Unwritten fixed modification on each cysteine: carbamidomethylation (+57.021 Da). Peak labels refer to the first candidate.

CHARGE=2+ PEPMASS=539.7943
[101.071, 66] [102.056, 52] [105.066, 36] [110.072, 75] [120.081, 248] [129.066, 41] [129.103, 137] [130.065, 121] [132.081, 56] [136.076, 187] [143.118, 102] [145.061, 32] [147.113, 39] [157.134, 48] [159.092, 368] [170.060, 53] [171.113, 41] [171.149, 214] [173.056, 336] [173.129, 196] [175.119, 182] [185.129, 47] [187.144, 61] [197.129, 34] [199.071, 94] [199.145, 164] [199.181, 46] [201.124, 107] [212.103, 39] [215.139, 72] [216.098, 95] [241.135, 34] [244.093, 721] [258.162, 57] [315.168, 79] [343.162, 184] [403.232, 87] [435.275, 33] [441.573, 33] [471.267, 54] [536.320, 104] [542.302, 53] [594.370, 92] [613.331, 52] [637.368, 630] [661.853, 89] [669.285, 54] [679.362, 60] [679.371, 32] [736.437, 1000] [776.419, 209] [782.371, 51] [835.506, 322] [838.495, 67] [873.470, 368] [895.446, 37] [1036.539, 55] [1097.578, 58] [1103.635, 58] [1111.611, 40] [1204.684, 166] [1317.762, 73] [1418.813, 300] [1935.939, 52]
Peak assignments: y1 +R = 175.12, y3 +FI = 435.28, y4 +T = 536.32, y5 +T = 637.37, y6 +V = 736.44, y7 +V = 835.51, b2 +DG = 173.06, b3 +A = 244.09, b4 +V = 343.16, a2 = 145.06, a3 = 216.10, a4 = 315.17, int. GA-CO = 101.07, int. GA = 129.07, int. AV-CO = 143.12, int. AV = 171.11, int. VV-CO = 171.15, int. VT-CO = 173.13, int. VV = 199.15, int. VT = 201.12, imm. F = 120.08
Assignment: DGAVVTTFIR
Confidence in the match: fairly confident
Modifications: none
Formula: C48H79N13O15
Theoretical neutral mass: 1077.5819 Da
Matched intensity: 56%
Bonds covered: 7 of 9
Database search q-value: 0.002
Protein's organism: Trypanosoma brucei
Observed mass: 1077.574 Da
Order taken from the database: D1-G2, F8-I9

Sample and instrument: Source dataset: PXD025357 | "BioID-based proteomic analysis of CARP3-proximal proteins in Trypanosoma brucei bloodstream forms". In terms of species, the sample is from Trypanosoma brucei. Recorded for this sample: material: cells; time: bloodstream form. The protease used was trypsin. Measured on Q Exactive. Where isotope peaks gave a fragment's charge, it was converted to its singly charged m/z.